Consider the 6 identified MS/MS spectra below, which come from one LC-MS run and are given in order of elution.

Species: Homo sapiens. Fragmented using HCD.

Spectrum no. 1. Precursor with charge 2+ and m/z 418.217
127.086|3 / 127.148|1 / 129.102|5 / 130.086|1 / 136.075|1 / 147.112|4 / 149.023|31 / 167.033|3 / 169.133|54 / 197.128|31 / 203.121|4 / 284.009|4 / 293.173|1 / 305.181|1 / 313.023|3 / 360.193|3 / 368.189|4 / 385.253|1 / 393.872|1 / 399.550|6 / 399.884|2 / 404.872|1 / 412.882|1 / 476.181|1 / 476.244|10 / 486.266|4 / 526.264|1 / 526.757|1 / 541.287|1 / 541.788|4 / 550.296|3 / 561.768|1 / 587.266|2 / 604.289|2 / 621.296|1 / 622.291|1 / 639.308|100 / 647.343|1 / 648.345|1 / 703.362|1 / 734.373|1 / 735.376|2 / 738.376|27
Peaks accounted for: y1-H2O+ at 129.10 | y1-NH3+ at 130.09 | Imm-Y at 136.08 | y1+ at 147.11 | a2+ at 169.13 | b2+ at 197.13 | y3+ at 305.18 | b3+ at 360.19 | y5+ at 476.24 | y6-H2O+ at 621.30 | y6+ at 639.31 | y7+ at 738.38
Ranked matches:
1. PVYGNSAK (99%)
Bonds covered: 5 of 7; Protein: Cadherin-8 (CDH8, P55286); Position in protein: 197-204

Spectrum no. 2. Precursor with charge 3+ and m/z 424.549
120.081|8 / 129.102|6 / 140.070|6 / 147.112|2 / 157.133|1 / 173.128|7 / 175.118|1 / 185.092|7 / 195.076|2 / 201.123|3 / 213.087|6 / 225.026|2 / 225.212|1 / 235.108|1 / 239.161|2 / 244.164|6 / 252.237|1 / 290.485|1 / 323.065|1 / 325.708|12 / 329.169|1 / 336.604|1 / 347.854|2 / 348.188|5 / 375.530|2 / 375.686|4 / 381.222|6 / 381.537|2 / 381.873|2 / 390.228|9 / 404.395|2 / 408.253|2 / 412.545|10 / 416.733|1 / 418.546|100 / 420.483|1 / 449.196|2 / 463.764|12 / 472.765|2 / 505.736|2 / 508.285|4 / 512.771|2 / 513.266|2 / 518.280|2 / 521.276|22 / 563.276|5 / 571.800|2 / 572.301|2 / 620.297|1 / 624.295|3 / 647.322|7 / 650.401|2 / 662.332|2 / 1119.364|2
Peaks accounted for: Imm-F at 120.08 | y1-H2O+ at 129.10 | y1+ at 147.11 | b2-H2O+ at 213.09 | y2+ at 244.16 | y5++ at 325.71 | y8+++ at 347.85 | y6-H2O++ at 381.22 | y9+++ at 381.54 | y9+++ isotope at 381.87 | y6++ at 390.23 | p-H2O+++ at 418.55 | b7-H2O++ at 449.20 | y7++ at 463.76 | b8-H2O++ at 505.74 | y8++ at 521.28 | y9++ at 571.80 | y9++ isotope at 572.30 | y5+ at 650.40
Ranked matches:
1. Q(deam)TDFEHRIPK (99%)
Bonds covered: 7 of 9

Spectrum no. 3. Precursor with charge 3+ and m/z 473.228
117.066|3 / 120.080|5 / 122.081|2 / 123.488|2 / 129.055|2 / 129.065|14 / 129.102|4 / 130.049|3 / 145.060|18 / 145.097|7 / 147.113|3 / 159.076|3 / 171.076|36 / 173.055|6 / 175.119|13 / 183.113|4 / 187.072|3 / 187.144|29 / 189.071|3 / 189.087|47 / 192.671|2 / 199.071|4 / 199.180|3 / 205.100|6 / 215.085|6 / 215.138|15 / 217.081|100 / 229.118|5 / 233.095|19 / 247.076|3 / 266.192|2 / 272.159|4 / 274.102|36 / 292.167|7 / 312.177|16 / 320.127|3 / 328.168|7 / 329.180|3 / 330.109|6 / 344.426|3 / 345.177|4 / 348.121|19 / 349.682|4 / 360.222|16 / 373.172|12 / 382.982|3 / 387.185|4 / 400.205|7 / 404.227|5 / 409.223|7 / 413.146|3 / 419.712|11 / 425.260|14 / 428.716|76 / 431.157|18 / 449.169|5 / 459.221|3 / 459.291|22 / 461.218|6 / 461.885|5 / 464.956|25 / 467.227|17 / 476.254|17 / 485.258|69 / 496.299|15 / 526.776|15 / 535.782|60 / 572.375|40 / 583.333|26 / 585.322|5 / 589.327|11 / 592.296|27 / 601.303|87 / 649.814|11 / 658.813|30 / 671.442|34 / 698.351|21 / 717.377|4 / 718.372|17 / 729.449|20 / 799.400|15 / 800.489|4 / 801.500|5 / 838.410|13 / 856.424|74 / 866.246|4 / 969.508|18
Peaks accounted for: int GT at 159.08 | y1+ at 175.12 | int TI-CO at 187.14 | a2+ at 189.09 | b2-H2O+ at 199.07 | int MT-CO at 205.10 | int MT-H2O at 215.09 | int TI at 215.14 | b2+ at 217.08 | int MT at 233.10 | int DM at 247.08 | int TIG at 272.16 | int GTD at 274.10 | y5++ at 292.17 | y2+ at 312.18 | a3+ at 320.13 | b3-H2O+ at 330.11 | b3+ at 348.12 | y6++ at 349.68 | int IGTD at 387.19 | y7++ at 400.21 | y8-H2O++ at 419.71 | y3+ at 425.26 | y8++ at 428.72 | b4-H2O+ at 431.16 | b4+ at 449.17 | p-H2O+++ at 467.23 | y9-H2O++ at 476.25 | y9++ at 485.26 | y4+ at 496.30 | y10-H2O++ at 526.78 | y10++ at 535.78 | y5+ at 583.33 | y11-H2O++ at 592.30 | y11++ at 601.30 | y12-H2O++ at 649.81 | y12++ at 658.81 | y6+ at 698.35 | y7+ at 799.40 | y8-H2O+ at 838.41 | y8+ at 856.42 | y9+ at 969.51
Ranked matches:
1. TDMTIGTDSALHR (99%)
Bonds covered: 12 of 12

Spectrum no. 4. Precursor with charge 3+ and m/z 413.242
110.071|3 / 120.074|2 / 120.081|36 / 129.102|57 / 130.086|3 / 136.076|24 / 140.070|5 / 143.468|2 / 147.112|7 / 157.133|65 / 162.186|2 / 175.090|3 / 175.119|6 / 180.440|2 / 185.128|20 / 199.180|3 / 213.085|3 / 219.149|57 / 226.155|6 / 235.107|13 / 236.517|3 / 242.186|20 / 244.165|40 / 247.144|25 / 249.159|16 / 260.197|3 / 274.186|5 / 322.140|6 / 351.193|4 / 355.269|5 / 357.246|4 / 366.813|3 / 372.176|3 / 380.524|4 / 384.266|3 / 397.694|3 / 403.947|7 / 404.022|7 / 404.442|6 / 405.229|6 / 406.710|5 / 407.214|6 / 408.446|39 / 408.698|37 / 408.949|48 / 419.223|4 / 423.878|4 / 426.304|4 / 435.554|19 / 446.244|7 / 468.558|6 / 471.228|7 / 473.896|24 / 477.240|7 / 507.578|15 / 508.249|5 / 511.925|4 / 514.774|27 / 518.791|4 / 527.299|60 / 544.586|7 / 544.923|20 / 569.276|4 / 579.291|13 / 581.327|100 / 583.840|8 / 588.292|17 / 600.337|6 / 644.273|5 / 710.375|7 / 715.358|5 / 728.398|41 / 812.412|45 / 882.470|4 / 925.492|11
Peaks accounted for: y1-H2O+ at 129.10 | y1-NH3+ at 130.09 | y1+ at 147.11 | a2+ at 157.13 | b2+ at 185.13 | y2-H2O+ at 226.16 | y2+ at 244.17 | int IKL at 355.27 | y3+ at 357.25 | y7++ at 406.71 | b4+ at 426.30 | y9-NH3++ at 518.79 | y9++ at 527.30 | y10++ at 583.84 | y5+ at 600.34 | y6+ at 715.36 | y7+ at 812.41 | y8+ at 925.49
Ranked matches:
1. AIKLPDDQIPK (99%)
Bonds covered: 9 of 10; Protein: ATP-dependent 6-phosphofructokinase, platelet type (PFKP, Q01813); Position in protein: 398-408

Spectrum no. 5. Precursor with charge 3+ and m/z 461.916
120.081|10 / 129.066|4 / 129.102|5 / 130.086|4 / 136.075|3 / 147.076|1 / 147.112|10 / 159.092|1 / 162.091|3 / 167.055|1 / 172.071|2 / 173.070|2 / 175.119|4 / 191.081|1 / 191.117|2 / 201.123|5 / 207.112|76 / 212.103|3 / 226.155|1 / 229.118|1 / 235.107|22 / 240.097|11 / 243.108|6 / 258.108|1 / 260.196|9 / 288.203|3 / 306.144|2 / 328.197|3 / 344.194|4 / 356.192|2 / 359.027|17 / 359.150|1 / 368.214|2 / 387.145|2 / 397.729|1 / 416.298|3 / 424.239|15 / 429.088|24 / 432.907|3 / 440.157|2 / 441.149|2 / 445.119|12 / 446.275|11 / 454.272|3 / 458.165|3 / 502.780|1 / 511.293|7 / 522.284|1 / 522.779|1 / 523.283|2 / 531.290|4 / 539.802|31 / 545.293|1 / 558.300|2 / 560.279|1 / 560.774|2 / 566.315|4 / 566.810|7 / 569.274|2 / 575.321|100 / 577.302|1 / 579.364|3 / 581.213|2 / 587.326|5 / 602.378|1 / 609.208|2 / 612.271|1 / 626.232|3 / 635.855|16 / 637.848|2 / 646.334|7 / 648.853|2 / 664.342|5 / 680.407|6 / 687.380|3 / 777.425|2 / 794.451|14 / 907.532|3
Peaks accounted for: Imm-F at 120.08 | int AG at 129.07 | Imm-Y at 136.08 | int GN at 172.07 | a2+ at 207.11 | b2+ at 235.11 | int AGN at 243.11 | y2+ at 288.20 | b3+ at 306.14 | int AGNL at 356.19 | y6++ at 397.73 | y3+ at 416.30 | y11+++ at 432.91 | y7++ at 454.27 | y8-NH3++ at 502.78 | y8++ at 511.29 | y9-NH3++ at 531.29 | y9++ at 539.80 | y10-H2O++ at 566.32 | y10-NH3++ at 566.81 | y10++ at 575.32 | y4+ at 579.36 | y11++ at 648.85 | y5+ at 680.41 | y6-NH3+ at 777.43 | y6+ at 794.45 | y7+ at 907.53
Ranked matches:
1. SFAGNLNTYKRL (99%)
Bonds covered: 10 of 11; Protein: ATP-dependent 6-phosphofructokinase, platelet type (PFKP, Q01813); Position in protein: 386-397

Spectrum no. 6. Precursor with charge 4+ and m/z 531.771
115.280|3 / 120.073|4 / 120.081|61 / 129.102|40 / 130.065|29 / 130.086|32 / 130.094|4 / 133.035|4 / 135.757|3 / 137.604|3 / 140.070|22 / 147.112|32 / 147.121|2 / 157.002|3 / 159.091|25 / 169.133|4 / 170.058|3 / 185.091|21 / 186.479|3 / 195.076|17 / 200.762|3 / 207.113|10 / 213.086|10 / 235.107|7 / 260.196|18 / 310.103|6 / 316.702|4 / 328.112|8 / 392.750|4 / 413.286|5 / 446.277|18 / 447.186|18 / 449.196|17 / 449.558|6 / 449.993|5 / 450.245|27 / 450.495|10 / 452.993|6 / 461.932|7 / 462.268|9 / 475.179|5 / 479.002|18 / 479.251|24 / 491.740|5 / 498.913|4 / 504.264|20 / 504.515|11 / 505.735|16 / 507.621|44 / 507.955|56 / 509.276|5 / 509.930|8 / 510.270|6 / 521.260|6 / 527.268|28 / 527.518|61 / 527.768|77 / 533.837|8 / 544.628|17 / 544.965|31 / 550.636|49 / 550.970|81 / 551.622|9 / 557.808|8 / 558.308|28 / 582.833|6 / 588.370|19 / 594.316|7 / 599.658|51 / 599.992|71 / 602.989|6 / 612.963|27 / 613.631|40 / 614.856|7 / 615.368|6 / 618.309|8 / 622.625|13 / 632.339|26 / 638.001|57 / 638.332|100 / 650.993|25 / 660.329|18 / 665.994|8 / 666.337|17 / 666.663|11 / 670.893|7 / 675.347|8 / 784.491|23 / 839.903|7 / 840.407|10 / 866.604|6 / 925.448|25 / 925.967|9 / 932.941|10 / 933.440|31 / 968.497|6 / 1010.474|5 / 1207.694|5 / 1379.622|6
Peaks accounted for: Imm-F at 120.08 | y1-H2O+ at 129.10 | y1-NH3+ at 130.09 | y1+ at 147.11 | Imm-W at 159.09 | a2+ at 185.09 | b2-H2O+ at 195.08 | b2+ at 213.09 | y2+ at 260.20 | b3-H2O+ at 310.10 | b3+ at 328.11 | y3+ at 446.28 | a4+ at 447.19 | b7++ at 449.20 | y13++++ at 449.99 | y10+++ at 461.93 | y10+++ isotope at 462.27 | b4+ at 475.18 | b8++ at 505.74 | y11+++ at 507.62 | y11+++ isotope at 507.96 | y7++ at 509.28 | p-H2O++++ at 527.27 | p-NH3++++ at 527.52 | p-NH3++++ isotope at 527.77 | y12+++ at 550.64 | y12+++ isotope at 550.97 | y8++ at 557.81 | y13+++ at 599.66 | y13+++ isotope at 599.99 | b10++ at 618.31 | y14+++ at 638.00 | y14+++ isotope at 638.33 | b13++ at 839.90 | b13++ isotope at 840.41 | b14++ at 932.94 | b8+ at 1010.47
Ranked matches:
1. (pyro)-QTDFEHRIPKEQWWLK (99%)
Bonds covered: 12 of 15